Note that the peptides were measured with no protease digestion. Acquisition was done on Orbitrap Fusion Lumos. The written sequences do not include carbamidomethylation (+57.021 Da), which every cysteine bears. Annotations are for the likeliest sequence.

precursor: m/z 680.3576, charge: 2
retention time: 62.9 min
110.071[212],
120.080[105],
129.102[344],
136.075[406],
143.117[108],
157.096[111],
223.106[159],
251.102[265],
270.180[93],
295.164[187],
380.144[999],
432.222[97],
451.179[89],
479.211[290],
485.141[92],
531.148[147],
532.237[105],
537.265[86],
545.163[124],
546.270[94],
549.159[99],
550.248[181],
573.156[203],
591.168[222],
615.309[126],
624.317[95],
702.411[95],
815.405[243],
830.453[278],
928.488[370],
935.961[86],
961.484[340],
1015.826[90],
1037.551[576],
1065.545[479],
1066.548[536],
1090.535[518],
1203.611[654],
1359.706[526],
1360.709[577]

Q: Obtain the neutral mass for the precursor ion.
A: Applying (m/z − 1.00728) × 2 yields 1358.701 Da.

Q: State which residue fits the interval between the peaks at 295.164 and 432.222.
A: A difference of 137.058 is observed; it matches histidine (H), residue mass 137.059.

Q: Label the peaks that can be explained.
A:
mz,ion
110.071,Imm-H
129.102,a2
136.075,Imm-Y
157.096,b2
270.180,b3
295.164,y2
432.222,y3
815.405,b7
830.453,y6
928.488,b8
961.484,y7
1037.551,a9
1065.545,b9
1066.548,b9 iso1
1090.535,y8
1203.611,y9
1359.706,precursor
1360.709,precursor iso1

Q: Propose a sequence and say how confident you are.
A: GVLEMERLHYI
Posterior probability: 99%

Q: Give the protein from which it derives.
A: Solute carrier family 15 member 3 (SLC15A3, Q8IY34, Homo sapiens), residues 426 to 436.